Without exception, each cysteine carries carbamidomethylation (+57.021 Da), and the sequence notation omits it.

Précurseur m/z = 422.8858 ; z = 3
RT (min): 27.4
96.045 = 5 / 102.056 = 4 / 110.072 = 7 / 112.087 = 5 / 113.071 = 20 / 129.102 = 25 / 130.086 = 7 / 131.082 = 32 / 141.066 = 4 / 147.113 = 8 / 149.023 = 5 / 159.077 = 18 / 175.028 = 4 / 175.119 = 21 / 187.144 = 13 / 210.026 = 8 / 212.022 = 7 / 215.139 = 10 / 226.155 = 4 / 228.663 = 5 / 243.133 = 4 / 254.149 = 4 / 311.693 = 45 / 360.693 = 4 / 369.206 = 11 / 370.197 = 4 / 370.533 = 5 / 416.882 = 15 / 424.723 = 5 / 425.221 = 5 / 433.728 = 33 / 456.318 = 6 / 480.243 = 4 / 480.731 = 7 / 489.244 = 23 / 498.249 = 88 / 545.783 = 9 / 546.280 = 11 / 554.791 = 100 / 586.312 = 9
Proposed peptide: GTLEEDKYRR
Conf.: 99%
Runners-up: nothing close
Modified residues: none
Precursor mass error: -0.7 ppm
Backbone bonds with an ion: 6 of 9
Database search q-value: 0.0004
Observed mass: 1265.636 Da
Residues whose order the peaks leave open: G1-T2, K7-R9
Matched peaks:
96.045 = 5 = ? / 102.056 = 4 = immonium E / 110.072 = 7 = ? / 112.087 = 5 = immonium R-NH3 / 113.071 = 20 = ? / 129.102 = 25 = ? / 130.086 = 7 = ? / 131.082 = 32 = a2 / 141.066 = 4 = b2-H2O / 147.113 = 8 = ? / 149.023 = 5 = ? / 159.077 = 18 = b2 / 175.028 = 4 = ? / 175.119 = 21 = y1 / 187.144 = 13 = int(TL-CO) / 210.026 = 8 = ? / 212.022 = 7 = ? / 215.139 = 10 = int(TL) / 226.155 = 4 = ? / 228.663 = 5 = ? / 243.133 = 4 = int(LE) / 254.149 = 4 = b3-H2O / 311.693 = 45 = y4++ / 360.693 = 4 = y5-NH3++ / 369.206 = 11 = y5++ / 370.197 = 4 = y8+++ / 370.533 = 5 = y8+++ isotope / 416.882 = 15 = prec-H2O+++ / 424.723 = 5 = y6-H2O++ / 425.221 = 5 = y6-H2O++ isotope / 433.728 = 33 = y6++ / 456.318 = 6 = ? / 480.243 = 4 = ? / 480.731 = 7 = ? / 489.244 = 23 = y7-H2O++ / 498.249 = 88 = y7++ / 545.783 = 9 = y8-H2O++ / 546.280 = 11 = y8-NH3++ / 554.791 = 100 = y8++ / 586.312 = 9 = ?

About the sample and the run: Origin (species): Arabidopsis thaliana. Recorded for this sample: material: flowers, immunoprecipitated. The protein sample was treated with trypsin for digestion. Acquisition instrument: Q Exactive.